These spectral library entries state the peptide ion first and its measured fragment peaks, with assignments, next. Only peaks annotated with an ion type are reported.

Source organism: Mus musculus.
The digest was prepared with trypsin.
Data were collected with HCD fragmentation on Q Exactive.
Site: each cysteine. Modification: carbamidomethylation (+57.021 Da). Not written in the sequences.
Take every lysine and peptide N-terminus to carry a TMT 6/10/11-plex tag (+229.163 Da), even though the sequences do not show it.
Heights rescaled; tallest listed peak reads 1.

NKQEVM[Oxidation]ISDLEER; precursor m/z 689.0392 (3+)
112.087,0.08 <immonium R-NH3>
158.093,0.15 <y1-NH3>
175.119,0.69 <y1>
230.170,0.86 <whole tag>
286.152,0.06 <y2-H2O>
287.135,0.10 <y2-NH3>
304.162,0.94 <y2>
316.218,0.06 <a1>
344.213,0.13 <b1>
351.240,0.12 <b2++>
415.269,0.19 <b3++>
479.790,1.00 <b4++>
529.325,0.44 <b5++>
546.289,0.63 <y4>
602.842,0.11 <b6++>
661.315,0.06 <y5>
667.706,0.68 <precursor-CH4SO+++>
748.348,0.12 <y6>
760.412,0.06 <b9++>
760.916,0.06 <b9++ isotope>
861.428,0.09 <y7>
944.470,0.20 <y8-CH4SO>
958.574,0.08 <b4>
1043.537,0.10 <y9-CH4SO>
ID confidence: 0.99